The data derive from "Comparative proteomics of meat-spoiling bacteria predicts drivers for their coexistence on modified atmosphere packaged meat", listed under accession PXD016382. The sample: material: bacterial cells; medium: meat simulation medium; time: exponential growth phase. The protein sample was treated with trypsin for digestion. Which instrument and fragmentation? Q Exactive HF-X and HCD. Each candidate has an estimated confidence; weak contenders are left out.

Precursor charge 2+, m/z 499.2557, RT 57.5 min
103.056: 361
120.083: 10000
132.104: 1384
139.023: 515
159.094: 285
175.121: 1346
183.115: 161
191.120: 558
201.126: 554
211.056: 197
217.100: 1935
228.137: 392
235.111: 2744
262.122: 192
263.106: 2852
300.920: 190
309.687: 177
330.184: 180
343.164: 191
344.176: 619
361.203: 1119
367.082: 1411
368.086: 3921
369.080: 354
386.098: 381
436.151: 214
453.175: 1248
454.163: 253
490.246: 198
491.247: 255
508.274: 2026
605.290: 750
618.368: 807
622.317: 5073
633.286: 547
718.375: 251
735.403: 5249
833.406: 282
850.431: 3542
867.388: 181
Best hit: FDINFWR - secure
PTMs: none
Molecular formula: C49H64N12O11
Monoisotopic mass: 996.4818 Da
Intensity explained: 71%
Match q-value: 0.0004
Residues the ladder does not order: none
Annotation: y1 at 175.121; y2 at 361.203; y3 at 508.274; y4 at 622.317; y5 at 735.403; y6 at 850.431; b2 at 263.106; y2-NH3 at 344.176; y3-NH3 at 491.247; y4-NH3 at 605.290; y5-NH3 at 718.375; y6-NH3 at 833.406; a2 at 235.111; precursor-H2O++ at 490.246; IN internal at 228.137; NF internal at 262.122; DIN internal at 343.164; Imm-F at 120.083; Imm-W at 159.094